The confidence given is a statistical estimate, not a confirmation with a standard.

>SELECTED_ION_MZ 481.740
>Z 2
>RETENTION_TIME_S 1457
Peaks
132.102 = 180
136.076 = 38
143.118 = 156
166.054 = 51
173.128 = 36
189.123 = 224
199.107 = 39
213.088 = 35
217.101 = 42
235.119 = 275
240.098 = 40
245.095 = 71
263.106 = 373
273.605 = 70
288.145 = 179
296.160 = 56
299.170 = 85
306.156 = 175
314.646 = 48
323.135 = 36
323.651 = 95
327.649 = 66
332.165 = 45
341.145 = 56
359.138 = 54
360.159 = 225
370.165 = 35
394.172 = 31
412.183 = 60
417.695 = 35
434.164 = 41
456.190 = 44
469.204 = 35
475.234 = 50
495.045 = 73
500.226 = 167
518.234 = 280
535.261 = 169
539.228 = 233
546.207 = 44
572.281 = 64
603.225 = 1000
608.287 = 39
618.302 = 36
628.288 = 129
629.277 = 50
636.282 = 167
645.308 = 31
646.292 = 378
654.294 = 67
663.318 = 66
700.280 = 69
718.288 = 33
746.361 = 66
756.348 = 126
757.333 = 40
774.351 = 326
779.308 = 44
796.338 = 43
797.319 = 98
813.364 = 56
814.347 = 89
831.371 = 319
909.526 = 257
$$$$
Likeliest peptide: HPAPDQQGL
Reliability: confident
Mods: none
Formula: C41H63N13O14
Cleavages seen: 6 of 8
Protein: Myosin-IIIb (MYO3B, Q8WXR4)
Precursor neutral mass: 961.465 Da
Fragment annotation: 646.292 is b6+, 774.351 is b7+, 831.371 is b8+, 518.234 is b5+, 235.119 is b2+, 189.123 is y2+, 132.102 is y1+, 288.145 is b3-H2O+, 306.156 is b3+, 500.226 is b5-H2O+, 628.288 is b6-H2O+, 756.348 is b7-H2O+, 323.651 is b6++, 814.347 is b8-NH3+, 299.170 is y3-H2O+, 746.361 is a7+, 412.183 is internal APDQ, 341.145 is internal PDQ, 813.364 is b8-H2O+, 314.646 is b6-H2O++, 757.333 is b7-NH3+, 618.302 is a6+, 213.088 is internal PD, 469.204 is internal PDQQ

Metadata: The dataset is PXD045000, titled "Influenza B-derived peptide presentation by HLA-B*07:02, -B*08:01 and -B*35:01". Biological source: Homo sapiens. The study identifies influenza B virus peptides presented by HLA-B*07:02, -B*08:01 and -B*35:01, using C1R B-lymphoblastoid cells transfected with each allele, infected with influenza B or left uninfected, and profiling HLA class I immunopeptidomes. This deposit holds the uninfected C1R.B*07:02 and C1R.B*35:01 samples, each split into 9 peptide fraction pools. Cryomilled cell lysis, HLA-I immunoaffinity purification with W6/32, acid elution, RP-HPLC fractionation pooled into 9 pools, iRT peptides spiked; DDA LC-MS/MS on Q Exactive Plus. Recorded for this sample: strain: C1R.B*35:01; material: B-lymphoblastoid cells; genotype: transfected with HLA-B*35:01; treatment: uninfected; extract: HLA class I peptides immunopurified with W6/32 antibody; fraction: pool 7. No protease digestion was performed before the peptides were measured.